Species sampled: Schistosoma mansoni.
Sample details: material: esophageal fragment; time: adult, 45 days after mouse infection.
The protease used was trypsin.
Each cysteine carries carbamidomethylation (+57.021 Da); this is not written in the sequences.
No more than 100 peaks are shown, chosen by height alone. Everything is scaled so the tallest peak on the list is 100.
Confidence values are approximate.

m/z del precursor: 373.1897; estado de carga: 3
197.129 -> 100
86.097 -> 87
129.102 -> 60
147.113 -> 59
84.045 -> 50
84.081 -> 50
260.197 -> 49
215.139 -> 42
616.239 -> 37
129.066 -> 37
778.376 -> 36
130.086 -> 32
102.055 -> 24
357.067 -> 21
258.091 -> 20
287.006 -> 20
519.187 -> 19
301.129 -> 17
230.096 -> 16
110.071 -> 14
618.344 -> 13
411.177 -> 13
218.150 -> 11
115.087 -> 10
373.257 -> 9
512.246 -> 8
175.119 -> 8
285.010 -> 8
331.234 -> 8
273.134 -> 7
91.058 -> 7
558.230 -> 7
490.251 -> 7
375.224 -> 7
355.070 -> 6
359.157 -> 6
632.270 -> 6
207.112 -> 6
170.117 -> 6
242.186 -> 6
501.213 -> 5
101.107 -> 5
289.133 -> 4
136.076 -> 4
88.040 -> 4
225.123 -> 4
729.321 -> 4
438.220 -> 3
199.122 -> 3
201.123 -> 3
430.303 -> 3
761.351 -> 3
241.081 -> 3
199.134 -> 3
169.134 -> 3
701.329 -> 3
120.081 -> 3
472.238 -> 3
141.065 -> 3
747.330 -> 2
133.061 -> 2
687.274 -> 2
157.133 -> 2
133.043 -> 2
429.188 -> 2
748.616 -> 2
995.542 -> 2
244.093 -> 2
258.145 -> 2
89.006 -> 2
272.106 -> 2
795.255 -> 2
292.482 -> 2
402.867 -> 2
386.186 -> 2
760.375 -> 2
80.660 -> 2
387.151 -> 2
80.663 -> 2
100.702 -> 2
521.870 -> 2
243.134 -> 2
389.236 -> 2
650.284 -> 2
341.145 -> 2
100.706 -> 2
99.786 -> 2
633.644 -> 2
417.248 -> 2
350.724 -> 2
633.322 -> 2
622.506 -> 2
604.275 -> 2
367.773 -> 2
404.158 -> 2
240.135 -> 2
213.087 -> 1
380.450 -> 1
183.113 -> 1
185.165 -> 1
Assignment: EIPCKDDLK
Estimated confidence: 0.99
Modifications: only the fixed ones | Elemental formula: C47H80N12O17S | Calculated mass: 1116.5485 Da | Precursor error: -1.1 ppm | Matched intensity: 57% | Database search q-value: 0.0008 | Measured neutral mass: 1116.547 Da
Fragment matches: 86.10 Imm-L/I, 129.10 y1-18, 147.11 y1, 84.05 Imm-E-18, 84.08 Imm-K-17, 260.20 y2, 215.14 a2, 616.24 int. PCKDD, 778.38 y6, 130.09 y1-17, 102.06 a1, 519.19 int. CKDD, 618.34 y5, 490.25 y4, 375.22 y3, 359.16 int. KDD, 242.19 y2-18, 501.21 int. PCKD, 101.11 Imm-K, 88.04 Imm-D, 225.12 b2-18, 729.32 int. PCKDDL, 438.22 y7(2+), 761.35 y6-17, 472.24 y4-18, 133.04 Imm-C(cam), 292.48 y7(3+), 386.19 int. PCK, 243.13 b2, 404.16 int. CKD